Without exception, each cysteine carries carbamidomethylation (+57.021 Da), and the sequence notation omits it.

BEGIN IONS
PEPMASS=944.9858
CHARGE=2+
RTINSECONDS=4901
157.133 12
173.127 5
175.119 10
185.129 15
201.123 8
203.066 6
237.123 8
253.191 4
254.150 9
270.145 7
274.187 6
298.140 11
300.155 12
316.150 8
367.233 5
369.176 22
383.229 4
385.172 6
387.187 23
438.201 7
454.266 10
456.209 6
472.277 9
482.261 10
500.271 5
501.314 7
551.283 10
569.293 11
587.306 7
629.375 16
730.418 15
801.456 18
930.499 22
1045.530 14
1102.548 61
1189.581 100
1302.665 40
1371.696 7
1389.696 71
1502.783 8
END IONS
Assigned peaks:
| m/z | ion |
|---|---|
| 157.133 | a2 |
| 173.127 | SL-28 internal |
| 175.119 | y1 |
| 185.129 | b2 |
| 201.123 | SL internal |
| 203.066 | DS internal |
| 274.187 | y2 |
| 298.140 | LDS-18 internal |
| 300.155 | b3 |
| 316.150 | LDS internal |
| 369.176 | b4-18 |
| 387.187 | b4 |
| 472.277 | a5 |
| 482.261 | b5-18 |
| 500.271 | b5 |
| 501.314 | y4 |
| 569.293 | b6-18 |
| 587.306 | b6 |
| 629.375 | y6 |
| 730.418 | y7 |
| 801.456 | y8 |
| 930.499 | y9 |
| 1045.530 | y10 |
| 1102.548 | y11 |
| 1189.581 | y12 |
| 1302.665 | y13 |
| 1371.696 | y14-18 |
| 1389.696 | y14 |
| 1502.783 | y15 |
Top candidate: ALDSLSLSGDEATGANIVR
ID confidence: firm, 99%
Competing matches: none
Modified residues: none | Theoretical neutral mass: 1887.9538 Da | Precursor error: +1.7 ppm | Intensity explained: 88% | Bond coverage: 15 of 18 | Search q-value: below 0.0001 | Neutral mass: 1887.957 Da

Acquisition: Source species: Microbacterium sp. Shotgun proteomics of the bacterium Microbacterium sp. Viu2A exposed to 10 µM uranyl nitrate versus an unexposed control. Cells were sampled 30 min, 4 h and 24 h after exposure, and proteins were identified against a database derived from the strain's complete genome. Recorded for this sample: strain: Viu2A. Cleavage enzyme: trypsin. Mass spectrometer: Q Exactive HF.